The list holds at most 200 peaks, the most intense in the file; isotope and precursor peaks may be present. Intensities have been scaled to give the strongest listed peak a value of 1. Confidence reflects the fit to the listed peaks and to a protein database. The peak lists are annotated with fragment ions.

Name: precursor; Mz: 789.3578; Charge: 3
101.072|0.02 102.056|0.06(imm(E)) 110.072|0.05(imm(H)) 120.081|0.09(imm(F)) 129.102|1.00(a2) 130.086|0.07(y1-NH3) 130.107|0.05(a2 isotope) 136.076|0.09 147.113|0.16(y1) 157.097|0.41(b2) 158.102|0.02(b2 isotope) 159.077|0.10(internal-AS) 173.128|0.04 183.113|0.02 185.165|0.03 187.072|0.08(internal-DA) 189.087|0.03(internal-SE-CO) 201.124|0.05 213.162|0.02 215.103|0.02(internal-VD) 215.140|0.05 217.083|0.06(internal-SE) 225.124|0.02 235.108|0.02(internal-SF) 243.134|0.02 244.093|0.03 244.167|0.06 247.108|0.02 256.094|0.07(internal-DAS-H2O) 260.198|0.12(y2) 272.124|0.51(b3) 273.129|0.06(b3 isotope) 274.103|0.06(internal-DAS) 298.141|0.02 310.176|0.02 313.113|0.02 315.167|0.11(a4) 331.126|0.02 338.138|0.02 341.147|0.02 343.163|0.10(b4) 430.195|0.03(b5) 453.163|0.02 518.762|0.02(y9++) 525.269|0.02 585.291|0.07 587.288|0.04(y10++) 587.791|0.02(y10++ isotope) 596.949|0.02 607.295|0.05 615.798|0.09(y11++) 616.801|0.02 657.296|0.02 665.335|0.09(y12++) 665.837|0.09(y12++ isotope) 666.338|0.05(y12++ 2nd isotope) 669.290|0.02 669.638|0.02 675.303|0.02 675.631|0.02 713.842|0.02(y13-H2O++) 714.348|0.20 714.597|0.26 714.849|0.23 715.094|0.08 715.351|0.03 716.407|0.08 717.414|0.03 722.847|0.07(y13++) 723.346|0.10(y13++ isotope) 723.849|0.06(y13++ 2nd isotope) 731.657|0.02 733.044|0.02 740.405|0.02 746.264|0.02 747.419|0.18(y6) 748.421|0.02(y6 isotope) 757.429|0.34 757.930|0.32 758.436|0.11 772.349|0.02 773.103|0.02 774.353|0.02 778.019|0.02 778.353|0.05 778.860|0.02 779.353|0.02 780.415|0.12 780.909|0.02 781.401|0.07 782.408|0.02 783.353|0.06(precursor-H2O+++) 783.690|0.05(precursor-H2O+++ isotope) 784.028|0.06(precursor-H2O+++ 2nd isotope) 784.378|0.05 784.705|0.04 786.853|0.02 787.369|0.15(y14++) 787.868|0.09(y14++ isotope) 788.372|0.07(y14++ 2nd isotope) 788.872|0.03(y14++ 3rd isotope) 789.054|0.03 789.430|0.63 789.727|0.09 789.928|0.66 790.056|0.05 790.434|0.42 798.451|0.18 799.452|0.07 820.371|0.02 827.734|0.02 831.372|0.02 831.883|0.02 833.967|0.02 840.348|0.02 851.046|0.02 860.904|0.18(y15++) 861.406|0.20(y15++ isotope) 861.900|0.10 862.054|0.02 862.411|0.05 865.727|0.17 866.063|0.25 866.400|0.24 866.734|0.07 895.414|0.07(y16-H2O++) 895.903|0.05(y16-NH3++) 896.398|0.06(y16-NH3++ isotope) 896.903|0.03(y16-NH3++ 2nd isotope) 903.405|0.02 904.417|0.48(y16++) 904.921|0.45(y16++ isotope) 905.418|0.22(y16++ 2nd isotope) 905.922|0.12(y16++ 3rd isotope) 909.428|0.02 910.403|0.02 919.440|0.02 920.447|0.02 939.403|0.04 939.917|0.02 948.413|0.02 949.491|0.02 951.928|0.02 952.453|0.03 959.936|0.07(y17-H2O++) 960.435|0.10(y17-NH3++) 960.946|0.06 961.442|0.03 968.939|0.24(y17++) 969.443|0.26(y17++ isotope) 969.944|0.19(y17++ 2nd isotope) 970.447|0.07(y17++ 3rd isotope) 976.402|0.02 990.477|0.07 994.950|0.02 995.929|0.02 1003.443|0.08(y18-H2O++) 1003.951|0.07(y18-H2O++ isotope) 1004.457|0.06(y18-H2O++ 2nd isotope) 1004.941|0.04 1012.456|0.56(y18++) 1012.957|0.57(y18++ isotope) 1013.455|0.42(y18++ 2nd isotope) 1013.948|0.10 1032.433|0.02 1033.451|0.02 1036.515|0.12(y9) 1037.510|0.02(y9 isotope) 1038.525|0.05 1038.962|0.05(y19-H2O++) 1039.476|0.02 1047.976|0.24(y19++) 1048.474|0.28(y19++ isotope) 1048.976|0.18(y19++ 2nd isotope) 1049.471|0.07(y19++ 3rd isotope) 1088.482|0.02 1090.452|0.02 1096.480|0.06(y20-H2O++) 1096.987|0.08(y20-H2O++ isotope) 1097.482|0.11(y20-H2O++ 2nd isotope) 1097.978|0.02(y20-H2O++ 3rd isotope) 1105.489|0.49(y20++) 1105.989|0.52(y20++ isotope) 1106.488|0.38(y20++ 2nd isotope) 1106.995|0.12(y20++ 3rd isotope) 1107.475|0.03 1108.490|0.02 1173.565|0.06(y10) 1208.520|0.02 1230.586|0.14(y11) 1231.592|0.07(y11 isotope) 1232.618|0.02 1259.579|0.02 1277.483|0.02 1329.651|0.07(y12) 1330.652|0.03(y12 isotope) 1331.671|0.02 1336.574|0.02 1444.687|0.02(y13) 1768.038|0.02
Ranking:
#1 GVDASESFEDVGHSSDAREMLK (very strong)
PTMs: none
Elemental formula: C97H152N28O39S
Mass error: +1.0 ppm
Matched intensity: 63%
Precursor neutral mass: 2365.052 Da

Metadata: The sample under study is from Homo sapiens. Recorded for this sample: method: Q Exactive, LC-MS/MS. Fragmented by HCD.